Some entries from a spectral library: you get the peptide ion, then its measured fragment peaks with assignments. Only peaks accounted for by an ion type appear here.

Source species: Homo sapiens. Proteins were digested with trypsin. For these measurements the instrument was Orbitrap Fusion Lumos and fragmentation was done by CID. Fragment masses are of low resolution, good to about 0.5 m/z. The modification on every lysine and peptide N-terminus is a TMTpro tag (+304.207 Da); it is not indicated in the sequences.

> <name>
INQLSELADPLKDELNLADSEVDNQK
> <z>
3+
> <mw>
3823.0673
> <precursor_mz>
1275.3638
mass|rel_int|annotation
451.4|22.9|y(1)+
693.5|27.5|y(3)+
989.6|22.6|b(6)+
1023.8|41.5|b(13)++
1088.4|26.0|b(14)++
1102.7|25.4|b(7)+
1123.6|63.8|y(7)+
1124.6|25.4|y(7)+ M+1
1144.9|28.8|b(15)++
1173.8|41.0|b(8)+
1201.9|40.6|b(16)++
1238.6|32.2|y(8)+
1239.5|27.7|y(8)+ M+1
1258.3|44.4|b(17)++
1288.7|100.0|b(9)+
1289.7|47.6|b(9)+ M+1
1309.7|32.1|y(9)+
1351.5|78.5|b(19)++
1362.1|24.0|y(19)++
1422.7|26.3|y(10)+
1459.6|24.0|b(21)++
1526.6|24.0|y(22)++
Reliability: confident, 99%